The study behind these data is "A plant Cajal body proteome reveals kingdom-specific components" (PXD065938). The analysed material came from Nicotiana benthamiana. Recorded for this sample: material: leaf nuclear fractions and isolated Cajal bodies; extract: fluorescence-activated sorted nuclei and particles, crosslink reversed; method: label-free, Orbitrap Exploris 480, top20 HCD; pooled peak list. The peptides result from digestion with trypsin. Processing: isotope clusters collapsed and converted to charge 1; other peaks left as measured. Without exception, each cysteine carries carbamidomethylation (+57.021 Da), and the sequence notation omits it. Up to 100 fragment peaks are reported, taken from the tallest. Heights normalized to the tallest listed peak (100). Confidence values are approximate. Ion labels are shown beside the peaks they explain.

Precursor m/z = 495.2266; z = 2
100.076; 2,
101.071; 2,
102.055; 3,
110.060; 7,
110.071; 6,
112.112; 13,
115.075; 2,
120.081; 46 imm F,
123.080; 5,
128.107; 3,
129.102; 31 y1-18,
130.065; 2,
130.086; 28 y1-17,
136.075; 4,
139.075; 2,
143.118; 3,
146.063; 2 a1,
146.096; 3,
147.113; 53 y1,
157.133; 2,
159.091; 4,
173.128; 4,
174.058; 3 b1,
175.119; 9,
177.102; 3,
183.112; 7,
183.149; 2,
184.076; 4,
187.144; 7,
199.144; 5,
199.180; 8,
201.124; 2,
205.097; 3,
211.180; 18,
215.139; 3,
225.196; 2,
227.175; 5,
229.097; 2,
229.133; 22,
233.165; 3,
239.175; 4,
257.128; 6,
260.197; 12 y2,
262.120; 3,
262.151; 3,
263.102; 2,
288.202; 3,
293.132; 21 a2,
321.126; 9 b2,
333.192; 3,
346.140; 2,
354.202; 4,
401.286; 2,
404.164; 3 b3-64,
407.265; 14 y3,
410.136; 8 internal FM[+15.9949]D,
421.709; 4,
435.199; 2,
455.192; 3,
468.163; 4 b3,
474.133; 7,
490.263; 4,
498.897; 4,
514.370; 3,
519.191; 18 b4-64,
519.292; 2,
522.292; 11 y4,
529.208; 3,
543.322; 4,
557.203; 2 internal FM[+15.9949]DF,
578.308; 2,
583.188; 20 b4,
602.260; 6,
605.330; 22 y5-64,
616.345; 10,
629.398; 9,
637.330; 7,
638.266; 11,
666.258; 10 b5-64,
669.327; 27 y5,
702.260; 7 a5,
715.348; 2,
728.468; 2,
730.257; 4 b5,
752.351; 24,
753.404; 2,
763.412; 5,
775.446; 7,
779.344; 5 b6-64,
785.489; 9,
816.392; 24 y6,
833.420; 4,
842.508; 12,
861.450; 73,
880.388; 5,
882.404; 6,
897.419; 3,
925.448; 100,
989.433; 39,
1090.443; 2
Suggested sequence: [+42.0106]-MFM[+15.9949]DFLK (90%)
Mods: acetylation on the N-terminus and oxidation on M3
Molecular formula: C46H68N8O12S2
Error: -1.2 ppm
Intensity explained: 40%
Cleavages seen: 6 of 6
Residues the ladder does not order: none